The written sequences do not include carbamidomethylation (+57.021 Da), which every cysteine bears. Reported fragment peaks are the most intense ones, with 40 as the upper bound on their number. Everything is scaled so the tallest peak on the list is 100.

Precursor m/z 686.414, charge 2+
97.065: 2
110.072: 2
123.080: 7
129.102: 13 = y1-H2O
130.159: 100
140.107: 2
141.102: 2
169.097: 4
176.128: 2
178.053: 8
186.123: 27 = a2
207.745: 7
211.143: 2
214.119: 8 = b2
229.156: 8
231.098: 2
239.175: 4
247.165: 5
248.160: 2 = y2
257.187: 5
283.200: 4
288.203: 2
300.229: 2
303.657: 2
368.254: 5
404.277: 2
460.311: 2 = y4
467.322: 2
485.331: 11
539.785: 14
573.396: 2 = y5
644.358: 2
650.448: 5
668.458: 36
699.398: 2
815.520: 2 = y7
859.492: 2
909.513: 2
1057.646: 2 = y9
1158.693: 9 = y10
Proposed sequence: NVTELLELLVTK
Confidence: very likely
Could also be: none
Modified residues: none
Molecular formula: C62H110N14O20
Monoisotopic mass: 1370.8021 Da
Explained intensity: 21%
Bonds covered: 6 of 11
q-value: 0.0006
From protein: NAD(P) transhydrogenase subunit alpha part 1 (RAM_10625, A0A9R0NU36)
Measured neutral mass: 1370.813 Da
Stretches of unproven order: N1-V2, E4-L5, L6-E7, L9-V10, T11-K12

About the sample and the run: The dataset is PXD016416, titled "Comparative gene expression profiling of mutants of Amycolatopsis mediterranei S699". The sample is from Amycolatopsis mediterranei S699. Sample conditions: material: cells. The proteins were cleaved with trypsin. Note that the instrument was Q Exactive.